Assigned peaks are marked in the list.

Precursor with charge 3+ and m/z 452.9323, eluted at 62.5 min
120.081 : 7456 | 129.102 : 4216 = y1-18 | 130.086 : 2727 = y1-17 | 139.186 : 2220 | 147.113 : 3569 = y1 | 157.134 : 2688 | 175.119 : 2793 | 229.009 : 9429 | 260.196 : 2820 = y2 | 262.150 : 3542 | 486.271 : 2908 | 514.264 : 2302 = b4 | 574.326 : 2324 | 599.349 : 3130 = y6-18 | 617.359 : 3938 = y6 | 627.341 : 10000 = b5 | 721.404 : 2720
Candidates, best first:
- LDRELIGNVSLK [70%]
- LDRELIGNVSIK [20%]
The sequence fits with Ile and with Leu.

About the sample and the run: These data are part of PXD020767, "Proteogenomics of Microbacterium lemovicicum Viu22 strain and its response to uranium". The sample originates from Microbacterium sp. LEw-1055. Recorded for this sample: strain: Viu22. Proteins were cut into peptides with trypsin. MS/MS acquired on Q Exactive HF.